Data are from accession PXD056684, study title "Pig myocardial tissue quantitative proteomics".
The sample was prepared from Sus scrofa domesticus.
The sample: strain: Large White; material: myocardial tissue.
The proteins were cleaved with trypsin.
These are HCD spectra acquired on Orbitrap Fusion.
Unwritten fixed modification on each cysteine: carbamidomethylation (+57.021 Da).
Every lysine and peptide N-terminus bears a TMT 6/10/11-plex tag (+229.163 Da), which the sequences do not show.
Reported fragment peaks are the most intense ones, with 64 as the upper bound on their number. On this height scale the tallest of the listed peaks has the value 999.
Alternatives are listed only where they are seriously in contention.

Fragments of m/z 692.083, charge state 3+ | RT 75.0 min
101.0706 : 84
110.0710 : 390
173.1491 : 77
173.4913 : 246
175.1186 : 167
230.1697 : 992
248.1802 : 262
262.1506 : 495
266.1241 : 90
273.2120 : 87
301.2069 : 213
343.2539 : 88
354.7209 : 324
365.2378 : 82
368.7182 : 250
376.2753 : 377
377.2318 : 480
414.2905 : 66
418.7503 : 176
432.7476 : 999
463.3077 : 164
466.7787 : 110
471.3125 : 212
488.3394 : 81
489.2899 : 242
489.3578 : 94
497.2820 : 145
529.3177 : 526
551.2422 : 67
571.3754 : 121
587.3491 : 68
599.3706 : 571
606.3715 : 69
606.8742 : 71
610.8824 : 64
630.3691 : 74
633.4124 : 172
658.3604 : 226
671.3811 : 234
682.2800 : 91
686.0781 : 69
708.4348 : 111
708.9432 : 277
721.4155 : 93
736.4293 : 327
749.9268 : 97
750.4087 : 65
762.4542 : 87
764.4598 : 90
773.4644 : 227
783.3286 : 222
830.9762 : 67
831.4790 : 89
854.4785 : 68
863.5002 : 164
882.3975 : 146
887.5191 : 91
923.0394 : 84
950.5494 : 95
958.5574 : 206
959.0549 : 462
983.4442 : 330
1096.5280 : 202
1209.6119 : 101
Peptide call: ALDEPVKTEGISK
Confidence: 99%
Mods: only the fixed ones | Elemental formula: C84[13C]12H163N18[15N]3O28 | Explained intensity: 34% | Backbone bonds with an ion: 11 of 12
Ion assignments:
230.1697 → whole tag
273.2120 → a1
301.2069 → b1
376.2753 → y1
414.2905 → b2
463.3077 → y2
529.3177 → b3
606.3715 → b7++
606.8742 → b7++ 13C
610.8824 → y7++
630.3691 → a4
633.4124 → y4
658.3604 → b4
686.0781 → prec-H2O+++
708.9432 → y9++
721.4155 → b9++
749.9268 → b10++
762.4542 → y5
764.4598 → y10-H2O++
773.4644 → y10++
830.9762 → y11++
831.4790 → y11++ 13C
854.4785 → b6
863.5002 → y6
887.5191 → y12++
Probably co-isolated: LQQHQLITVTMSSDSR (3+), giving y1 175.1186, y2 262.1506, b2 471.3125, y5 551.2422, b3 599.3706, y6 682.2800, b4 736.4293, y7 783.3286, y8 882.3975, y9 983.4442, y10 1096.5280, y11 1209.6119